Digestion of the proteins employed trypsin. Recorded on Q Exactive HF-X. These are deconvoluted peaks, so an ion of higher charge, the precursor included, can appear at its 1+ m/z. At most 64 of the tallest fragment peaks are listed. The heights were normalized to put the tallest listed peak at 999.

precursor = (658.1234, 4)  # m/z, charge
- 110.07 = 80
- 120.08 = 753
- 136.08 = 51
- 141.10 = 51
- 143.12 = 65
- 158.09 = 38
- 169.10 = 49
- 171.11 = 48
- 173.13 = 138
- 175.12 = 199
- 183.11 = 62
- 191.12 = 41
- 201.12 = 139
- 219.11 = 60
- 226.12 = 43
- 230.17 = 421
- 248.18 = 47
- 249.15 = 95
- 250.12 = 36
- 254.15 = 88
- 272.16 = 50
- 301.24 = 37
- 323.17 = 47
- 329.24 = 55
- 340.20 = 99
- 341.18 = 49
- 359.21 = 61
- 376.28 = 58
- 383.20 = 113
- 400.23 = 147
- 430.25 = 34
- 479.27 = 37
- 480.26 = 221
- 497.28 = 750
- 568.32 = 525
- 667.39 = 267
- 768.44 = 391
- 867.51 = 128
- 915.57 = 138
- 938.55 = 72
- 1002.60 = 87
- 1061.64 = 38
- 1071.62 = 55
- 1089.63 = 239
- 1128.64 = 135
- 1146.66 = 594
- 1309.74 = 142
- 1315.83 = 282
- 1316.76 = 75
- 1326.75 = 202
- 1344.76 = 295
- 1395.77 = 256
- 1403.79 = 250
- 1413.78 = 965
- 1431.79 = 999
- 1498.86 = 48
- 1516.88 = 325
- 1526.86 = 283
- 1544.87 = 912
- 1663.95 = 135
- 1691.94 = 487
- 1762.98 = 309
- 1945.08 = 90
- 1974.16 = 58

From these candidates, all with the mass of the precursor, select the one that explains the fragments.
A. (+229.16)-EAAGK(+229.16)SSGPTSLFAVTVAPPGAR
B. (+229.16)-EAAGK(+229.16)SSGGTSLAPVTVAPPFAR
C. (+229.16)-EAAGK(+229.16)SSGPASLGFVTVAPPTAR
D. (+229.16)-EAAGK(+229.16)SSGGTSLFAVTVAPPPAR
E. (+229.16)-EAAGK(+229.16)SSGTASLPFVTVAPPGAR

A ((+229.16)-EAAGK(+229.16)SSGPTSLFAVTVAPPGAR). Matched b and y ions stand at 20 for A, 8 for B, 7 for C, 7 for D and 15 for E.

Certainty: high, 99%
Assigned peaks:
175.12 y1
400.23 y4
497.28 y5
249.15 y5++
568.32 y6
667.39 y7
768.44 y8
867.51 y9
938.55 y10
359.21 b1
430.25 b2
915.57 b5
1002.60 b6
1089.63 b7
1146.66 b8
1344.76 b10
1431.79 b11
1544.87 b12
1691.94 b13
1762.98 b14
158.09 y1-NH3
383.20 y4-NH3
480.26 y5-NH3
1071.62 b7-H2O
1128.64 b8-H2O
1326.75 b10-H2O
1413.78 b11-H2O
1526.86 b12-H2O
1945.08 b16-H2O
1061.64 a7
1316.76 a10
1403.79 a11
1516.88 a12
1663.95 a13
141.10 int(AP-CO)
143.12 int(AV-CO)
169.10 int(AP)
171.11 int(AV)
173.13 int(SL-CO)
183.11 int(SL-H2O)
191.12 int(FA-CO)
201.12 int(SL)
219.11 int(FA)
226.12 int(PGA)
254.15 int(AVT-H2O)
272.16 int(AVT)
323.17 int(APPG)
120.08 imm(F)
230.17 tag ion